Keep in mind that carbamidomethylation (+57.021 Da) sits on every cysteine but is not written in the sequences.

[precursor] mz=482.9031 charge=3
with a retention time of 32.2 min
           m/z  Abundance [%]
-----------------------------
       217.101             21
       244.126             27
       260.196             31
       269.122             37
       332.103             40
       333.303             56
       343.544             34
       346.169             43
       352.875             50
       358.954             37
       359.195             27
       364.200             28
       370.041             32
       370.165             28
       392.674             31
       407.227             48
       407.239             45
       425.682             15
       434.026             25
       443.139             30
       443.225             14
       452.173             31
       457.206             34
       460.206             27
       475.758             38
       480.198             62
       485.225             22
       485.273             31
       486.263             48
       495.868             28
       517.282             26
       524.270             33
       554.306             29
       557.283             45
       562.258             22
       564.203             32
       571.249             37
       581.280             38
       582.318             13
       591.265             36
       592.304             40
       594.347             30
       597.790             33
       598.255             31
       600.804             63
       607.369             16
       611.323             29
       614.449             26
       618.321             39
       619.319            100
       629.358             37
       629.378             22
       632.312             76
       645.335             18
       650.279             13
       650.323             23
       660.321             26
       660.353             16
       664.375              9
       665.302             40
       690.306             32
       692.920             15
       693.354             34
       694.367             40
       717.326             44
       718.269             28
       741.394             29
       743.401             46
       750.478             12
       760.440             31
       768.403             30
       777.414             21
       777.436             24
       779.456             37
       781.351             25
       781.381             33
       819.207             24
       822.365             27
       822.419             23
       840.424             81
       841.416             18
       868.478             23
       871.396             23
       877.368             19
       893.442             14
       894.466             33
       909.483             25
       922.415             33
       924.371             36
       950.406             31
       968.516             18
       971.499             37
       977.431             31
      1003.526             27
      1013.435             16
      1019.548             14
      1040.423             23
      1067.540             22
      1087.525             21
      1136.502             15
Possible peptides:
  FSEDKFTNAM[Oxidation]IK (prob. 0.90)
Modified residues: oxidation on M10
Intensity explained: 15%
Bond coverage: 8 of 11
Order not shown by the fragments: S2-D4, I11-K12
Annotated peaks: y2 = 260.196; y3 = 407.227; y5 = 592.304; y6 = 693.354; y7 = 840.424; y8 = 968.516; y11²⁺ = 650.323; b8²⁺ = 485.225; y6-CH4SO = 629.358; y7-H2O = 822.419; y8-H2O²⁺ = 475.758; y9-CH4SO = 1019.548; y10-H2O²⁺ = 597.790; b2-H2O = 217.101

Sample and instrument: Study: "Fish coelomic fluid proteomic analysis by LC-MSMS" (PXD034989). The proteins were cleaved with trypsin. MS instrument: timsTOF Pro.